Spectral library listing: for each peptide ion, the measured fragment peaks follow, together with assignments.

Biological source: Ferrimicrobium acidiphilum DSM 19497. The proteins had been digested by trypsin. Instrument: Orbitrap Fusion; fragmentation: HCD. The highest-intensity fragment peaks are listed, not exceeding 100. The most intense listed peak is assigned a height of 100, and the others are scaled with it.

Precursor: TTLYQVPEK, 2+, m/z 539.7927
    mz:112.076 int:2
    mz:129.103 int:2 = y1-H2O
    mz:130.076 int:1
    mz:130.086 int:18 = y1-NH3
    mz:136.076 int:4 = imm. Y
    mz:141.065 int:1
    mz:147.113 int:5 = y1
    mz:157.097 int:10
    mz:159.076 int:2
    mz:173.391 int:7
    mz:175.108 int:38 = a2
    mz:181.097 int:1
    mz:185.092 int:18 = b2-H2O
    mz:187.144 int:7 = TL-CO internal
    mz:203.081 int:2
    mz:203.103 int:36 = b2
    mz:215.139 int:3 = TL internal
    mz:226.155 int:3
    mz:227.102 int:3 = PE internal
    mz:228.134 int:1 = QV internal
    mz:249.160 int:6 = LY-CO internal
    mz:254.151 int:3
    mz:276.157 int:3 = y2
    mz:277.155 int:3 = LY internal
    mz:292.130 int:5 = YQ internal
    mz:295.105 int:1
    mz:298.177 int:24 = b3-H2O
    mz:316.187 int:5 = b3
    mz:326.174 int:1 = VPE internal
    mz:355.196 int:3 = y3-H2O
    mz:357.252 int:3
    mz:373.209 int:68 = y3
    mz:382.201 int:2 = y6^2+
    mz:391.196 int:2 = YQV internal
    mz:405.214 int:11 = LYQ internal
    mz:438.747 int:9 = y7^2+
    mz:446.739 int:2
    mz:451.257 int:2 = a4
    mz:472.277 int:19 = y4
    mz:479.250 int:2 = b4
    mz:489.268 int:1 = y8^2+
    mz:500.266 int:1
    mz:504.281 int:4 = LYQV internal
    mz:508.775 int:25
    mz:522.273 int:1
    mz:530.787 int:6 = prec-H2O^2+
    mz:582.326 int:4 = y5-H2O
    mz:583.311 int:7 = y5-NH3
    mz:589.301 int:2 = b5-H2O
    mz:600.336 int:24 = y5
    mz:607.302 int:1
    mz:644.341 int:2
    mz:670.355 int:2
    mz:688.367 int:2 = b6-H2O
    mz:763.399 int:88 = y6
    mz:763.560 int:1
    mz:876.483 int:100 = y7
    mz:977.531 int:7 = y8
    mz:987.521 int:1
Est. probability: 99%

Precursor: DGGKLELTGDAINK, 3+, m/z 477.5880
    mz:129.102 int:24 = y1-H2O
    mz:129.112 int:4
    mz:139.733 int:5
    mz:145.061 int:8 = a2
    mz:147.113 int:8 = y1
    mz:155.964 int:5
    mz:161.150 int:5
    mz:173.055 int:11 = b2
    mz:173.383 int:14
    mz:173.402 int:30
    mz:187.144 int:5
    mz:202.784 int:5
    mz:227.184 int:5
    mz:228.134 int:9 = IN internal
    mz:234.169 int:5
    mz:234.662 int:5
    mz:244.092 int:7 = GDA internal
    mz:261.156 int:35 = y2
    mz:325.162 int:7
    mz:335.847 int:6
    mz:350.687 int:6 = y7-H2O^2+
    mz:356.193 int:10
    mz:359.691 int:10 = y7^2+
    mz:374.239 int:11 = y3
    mz:398.712 int:7 = b8-H2O^2+
    mz:433.241 int:11
    mz:445.279 int:22 = y4
    mz:453.246 int:8 = b5-H2O
    mz:465.914 int:8
    mz:471.256 int:9 = b5
    mz:471.586 int:22 = prec-H2O^3+
    mz:472.261 int:9
    mz:493.264 int:7
    mz:500.284 int:59
    mz:560.307 int:29 = y5
    mz:572.306 int:7 = a6
    mz:582.288 int:12 = b6-H2O
    mz:599.352 int:20
    mz:600.302 int:80 = b6
    mz:617.328 int:100 = y6
    mz:629.867 int:7
    mz:669.400 int:6
    mz:685.400 int:8
    mz:695.383 int:8
    mz:713.386 int:41 = b7
    mz:718.377 int:54 = y7
    mz:727.413 int:30
    mz:790.447 int:7
    mz:831.465 int:9 = y8
    mz:841.453 int:9
    mz:1039.501 int:7 = b11-H2O
Est. probability: 99%

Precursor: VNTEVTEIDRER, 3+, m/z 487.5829
    mz:134.467 int:3
    mz:173.395 int:43
    mz:175.119 int:5 = y1
    mz:186.124 int:5 = a2
    mz:197.093 int:5 = b2-NH3
    mz:203.103 int:9 = TE-CO internal
    mz:214.119 int:16 = b2
    mz:230.636 int:7 = y3^2+
    mz:231.098 int:5 = TE internal
    mz:260.157 int:4
    mz:273.612 int:5
    mz:363.192 int:4
    mz:385.994 int:4
    mz:392.218 int:4
    mz:459.736 int:17 = y7^2+
    mz:460.253 int:6
    mz:475.900 int:5
    mz:476.238 int:6
    mz:481.913 int:10 = prec-NH3^3+
    mz:509.271 int:34 = y8^2+
    mz:533.776 int:4
    mz:564.788 int:8 = y9-H2O^2+
    mz:573.794 int:28 = y9^2+
    mz:624.318 int:100 = y10^2+
    mz:624.425 int:7
    mz:646.733 int:6
    mz:672.334 int:36 = y11-H2O^2+
    mz:672.830 int:52 = y11-NH3^2+
    mz:673.823 int:6
    mz:681.340 int:68 = y11^2+
    mz:681.841 int:81 = y11^2+ iso1
    mz:783.388 int:5
Est. probability: 99%